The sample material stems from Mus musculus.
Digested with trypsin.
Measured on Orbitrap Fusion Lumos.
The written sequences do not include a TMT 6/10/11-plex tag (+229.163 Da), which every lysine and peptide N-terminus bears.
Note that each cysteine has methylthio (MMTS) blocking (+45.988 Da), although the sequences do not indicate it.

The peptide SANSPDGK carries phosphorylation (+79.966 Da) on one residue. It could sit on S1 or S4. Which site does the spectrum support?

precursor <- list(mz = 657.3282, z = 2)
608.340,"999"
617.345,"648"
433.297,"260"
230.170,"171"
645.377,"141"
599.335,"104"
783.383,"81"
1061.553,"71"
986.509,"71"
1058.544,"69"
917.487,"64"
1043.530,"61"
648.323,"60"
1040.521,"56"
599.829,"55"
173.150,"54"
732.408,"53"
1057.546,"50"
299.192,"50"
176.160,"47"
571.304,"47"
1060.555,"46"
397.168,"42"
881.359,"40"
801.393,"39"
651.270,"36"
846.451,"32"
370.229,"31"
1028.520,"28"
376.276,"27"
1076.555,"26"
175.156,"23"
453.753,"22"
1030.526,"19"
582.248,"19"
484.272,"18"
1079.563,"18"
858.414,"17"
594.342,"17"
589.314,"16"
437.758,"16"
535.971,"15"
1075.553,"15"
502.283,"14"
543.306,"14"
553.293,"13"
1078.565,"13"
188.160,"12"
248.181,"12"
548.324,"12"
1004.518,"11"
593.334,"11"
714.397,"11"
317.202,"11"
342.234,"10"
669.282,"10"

So it is S1: S[Phospho]ANSPDGK. For b1 at 397.168, y5 at 732.408 and y7 at 917.487, S1 gives a match and placement on S4 gives none.

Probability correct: 99%
Explained peaks:
230.170	intact tag
370.229	b2-H3PO4
376.276	y1
397.168	b1
433.297	y2
484.272	b3-H3PO4
548.324	y3
571.304	b4-H3PO4
582.248	b3
608.340	precursor-H3PO4++
645.377	y4
648.323	precursor-H2O++
651.270	b4-H2O
669.282	b4
714.397	y5-H2O
732.408	y5
783.383	b6-H3PO4
846.451	y6
881.359	b6
917.487	y7